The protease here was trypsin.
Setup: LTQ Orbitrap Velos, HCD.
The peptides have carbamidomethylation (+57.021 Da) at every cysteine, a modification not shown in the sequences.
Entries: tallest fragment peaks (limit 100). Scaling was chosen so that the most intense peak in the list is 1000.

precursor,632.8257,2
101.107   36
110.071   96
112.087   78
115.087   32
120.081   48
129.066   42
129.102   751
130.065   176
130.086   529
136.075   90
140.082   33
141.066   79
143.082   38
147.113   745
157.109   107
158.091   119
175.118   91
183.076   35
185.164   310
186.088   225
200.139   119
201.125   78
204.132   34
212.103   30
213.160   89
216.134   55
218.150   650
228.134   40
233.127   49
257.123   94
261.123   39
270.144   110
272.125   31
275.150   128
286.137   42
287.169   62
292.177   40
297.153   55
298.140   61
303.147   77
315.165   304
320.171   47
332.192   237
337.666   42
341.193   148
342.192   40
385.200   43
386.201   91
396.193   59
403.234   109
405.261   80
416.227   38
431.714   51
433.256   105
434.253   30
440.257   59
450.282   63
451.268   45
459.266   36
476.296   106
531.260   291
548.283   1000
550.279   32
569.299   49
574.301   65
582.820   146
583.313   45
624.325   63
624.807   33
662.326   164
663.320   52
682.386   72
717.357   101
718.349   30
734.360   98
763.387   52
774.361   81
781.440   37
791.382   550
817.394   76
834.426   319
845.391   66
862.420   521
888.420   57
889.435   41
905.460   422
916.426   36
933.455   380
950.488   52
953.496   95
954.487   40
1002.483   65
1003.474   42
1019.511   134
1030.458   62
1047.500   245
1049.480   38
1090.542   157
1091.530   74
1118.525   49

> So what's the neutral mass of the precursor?
Using (m/z − 1.00728) × 2, the mass is 1263.637 Da.

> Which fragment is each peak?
[(548.283, "b(4)"), (129.102, "y(1)-H2O"), (147.113, "y(1)"), (218.150, "y(2)"), (791.382, "b(6)"), (130.086, "y(1)-NH3"), (862.420, "b(7)"), (905.460, "a(8)"), (933.455, "b(8)"), (834.426, "a(7)"), (315.165, "y(3)-NH3"), (531.260, "b(4)-NH3"), (1047.500, "b(9)"), (332.192, "y(3)"), (186.088, "int AN"), (1019.511, "a(9)"), (158.091, "int AN-CO"), (200.139, "y(2)-H2O"), (403.234, "y(4)"), (433.256, "b(3)"), (734.360, "b(5)"), (257.123, "int AAN"), (386.201, "y(4)-NH3"), (136.075, "immonium Y"), (774.361, "b(6)-NH3"), (405.261, "a(3)"), (201.125, "y(2)-NH3"), (112.087, "immonium R-NH3"), (303.147, "b(2)-NH3"), (845.391, "b(7)-NH3"), (396.193, "b(6)++"), (763.387, "a(6)"), (431.714, "b(7)++"), (320.171, "b(2)"), (129.066, "int GA"), (292.177, "a(2)"), (416.227, "b(3)-NH3"), (143.082, "int AA"), (101.107, "immonium K"), (916.426, "b(8)-NH3"), (115.087, "int AA-CO")]

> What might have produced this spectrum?
RYLDWGAANAK
Estimated confidence: 99%
Other candidates: none found

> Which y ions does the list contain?
y1, y2, y3 and y4.

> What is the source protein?
Gamma-crystallin B (Crygb, P04344), residues 154 to 164.

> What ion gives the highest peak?
The peak at m/z 548.283 is the ion b(4), which here means the first 4 residues (RYLD), charge 1+.